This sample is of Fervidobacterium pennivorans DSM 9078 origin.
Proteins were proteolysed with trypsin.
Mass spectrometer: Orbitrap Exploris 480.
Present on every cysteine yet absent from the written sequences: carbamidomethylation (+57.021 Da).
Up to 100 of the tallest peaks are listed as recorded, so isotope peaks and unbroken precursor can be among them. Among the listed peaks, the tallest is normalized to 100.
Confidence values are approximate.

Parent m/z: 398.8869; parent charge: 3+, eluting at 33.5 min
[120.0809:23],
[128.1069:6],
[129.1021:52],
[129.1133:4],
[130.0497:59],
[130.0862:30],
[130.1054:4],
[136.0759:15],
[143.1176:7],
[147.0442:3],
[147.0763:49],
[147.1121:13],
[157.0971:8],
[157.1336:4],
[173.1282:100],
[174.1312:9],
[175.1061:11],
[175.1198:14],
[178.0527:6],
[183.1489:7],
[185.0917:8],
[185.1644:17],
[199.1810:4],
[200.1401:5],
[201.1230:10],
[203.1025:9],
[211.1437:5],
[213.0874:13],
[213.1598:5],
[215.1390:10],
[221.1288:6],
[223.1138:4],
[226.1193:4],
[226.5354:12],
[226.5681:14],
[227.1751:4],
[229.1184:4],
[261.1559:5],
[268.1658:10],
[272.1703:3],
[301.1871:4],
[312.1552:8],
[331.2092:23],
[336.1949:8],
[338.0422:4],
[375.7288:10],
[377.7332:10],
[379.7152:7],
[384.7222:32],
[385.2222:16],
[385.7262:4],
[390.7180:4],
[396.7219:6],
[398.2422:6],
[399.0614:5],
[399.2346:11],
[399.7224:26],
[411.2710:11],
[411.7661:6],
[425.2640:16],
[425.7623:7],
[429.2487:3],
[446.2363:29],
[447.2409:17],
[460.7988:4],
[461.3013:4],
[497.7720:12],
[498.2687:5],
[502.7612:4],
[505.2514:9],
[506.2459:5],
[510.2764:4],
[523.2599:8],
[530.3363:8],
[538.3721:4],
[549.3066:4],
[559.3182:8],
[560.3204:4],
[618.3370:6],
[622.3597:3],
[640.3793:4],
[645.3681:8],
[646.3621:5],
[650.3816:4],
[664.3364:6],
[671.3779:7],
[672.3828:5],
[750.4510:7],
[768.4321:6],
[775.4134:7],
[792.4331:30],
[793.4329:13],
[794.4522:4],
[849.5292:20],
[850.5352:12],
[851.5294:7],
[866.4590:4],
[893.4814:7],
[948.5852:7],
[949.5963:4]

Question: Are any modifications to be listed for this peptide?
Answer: The answer is no.

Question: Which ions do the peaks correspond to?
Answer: [(120.0809, "immonium F"), (129.1021, "y1-H2O"), (129.1133, "immonium R"), (130.0862, "y1-NH3"), (147.1121, "y1"), (173.1282, "a2"), (174.1312, "a2 isotope"), (201.1230, "b2"), (261.1559, "y2"), (396.7219, "y6 2+"), (497.7720, "y8 2+"), (498.2687, "y8 2+ isotope"), (530.3363, "y4"), (645.3681, "y5"), (775.4134, "y6-NH3"), (792.4331, "y6"), (793.4329, "y6 isotope"), (893.4814, "y7")]

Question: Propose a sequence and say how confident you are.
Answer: SITTFDRINK, near certain

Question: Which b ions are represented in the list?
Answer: b2.

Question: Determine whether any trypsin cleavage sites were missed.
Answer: Missed cleavage count: 1; located after R7.

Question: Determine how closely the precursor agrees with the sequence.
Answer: The theoretical m/z is 398.8874, which gives an error of -1.3 ppm.